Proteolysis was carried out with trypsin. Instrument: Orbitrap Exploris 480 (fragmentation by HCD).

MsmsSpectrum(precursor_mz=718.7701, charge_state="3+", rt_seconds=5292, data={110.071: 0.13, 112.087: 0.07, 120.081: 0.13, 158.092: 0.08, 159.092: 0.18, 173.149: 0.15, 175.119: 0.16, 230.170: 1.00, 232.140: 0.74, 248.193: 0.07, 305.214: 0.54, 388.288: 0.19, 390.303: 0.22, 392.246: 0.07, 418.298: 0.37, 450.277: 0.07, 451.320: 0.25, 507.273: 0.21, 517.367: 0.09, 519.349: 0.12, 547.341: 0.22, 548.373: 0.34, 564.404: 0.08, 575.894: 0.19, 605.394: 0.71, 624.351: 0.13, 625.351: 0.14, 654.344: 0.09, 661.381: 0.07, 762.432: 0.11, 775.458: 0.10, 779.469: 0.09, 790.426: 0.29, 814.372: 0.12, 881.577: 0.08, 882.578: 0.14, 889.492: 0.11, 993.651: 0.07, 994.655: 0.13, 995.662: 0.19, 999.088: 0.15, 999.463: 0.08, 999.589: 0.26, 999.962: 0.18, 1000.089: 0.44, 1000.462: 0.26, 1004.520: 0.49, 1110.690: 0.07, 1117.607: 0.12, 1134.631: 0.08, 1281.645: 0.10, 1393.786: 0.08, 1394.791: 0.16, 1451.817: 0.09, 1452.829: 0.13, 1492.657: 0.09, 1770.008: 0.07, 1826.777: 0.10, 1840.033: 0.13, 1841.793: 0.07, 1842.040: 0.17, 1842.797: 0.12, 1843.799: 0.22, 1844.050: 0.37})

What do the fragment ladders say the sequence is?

The precursor sits at m/z 718.7701 with charge 3+, so the neutral mass is 2153.288 Da.

The y ladder begins at 19.018 (water plus a proton) and is read from the C-terminus:
y1 451.320: +432.302 = K(+304.21)
y2 548.373: +97.053 = P
y3 605.394: +57.021 = G
The whole peptide (MH+) lies 1548.90 above the last y ion, matching an open gap

b ladder from the N-terminus, baseline proton = 1.007:
b1 418.298: +417.291 = L/I with the terminal +304.21
b2 547.341: +129.043 = E
b? 661.381: +114.040 = a gap consistent with N, or G + G
b? 790.426: +129.045 = E
b? 889.492: +99.066 = V
b? 1004.520: +115.028 = D
b? 1117.607: +113.087 = L/I

The complement of y 605.394 lies 432.30 from b 1117.607: K(+304.21)

Result: (tmtpro)-LE{114.040}EVDLK(tmtpro)GPK(tmtpro), incomplete where a mass is shown. Read L as L or I.

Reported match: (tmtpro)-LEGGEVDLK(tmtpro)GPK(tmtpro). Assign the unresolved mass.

GG weighs 114.043, for the gap of 114.040.
Its calculated mass is 2153.288 Da, and the precursor gives 2153.288.

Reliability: firm
Explained peaks:
| m/z | ion |
|---|---|
| 305.214 | cleaved tag |
| 390.303 | a1 |
| 418.298 | b1 |
| 451.320 | y1 |
| 519.349 | y4++ |
| 547.341 | b2 |
| 548.373 | y2 |
| 575.894 | y5++ |
| 605.394 | y3 |
| 661.381 | b4 |
| 762.432 | a5 |
| 775.458 | b9++ |
| 790.426 | b5 |
| 889.492 | b6 |
| 1004.520 | b7 |
| 1117.607 | b8 |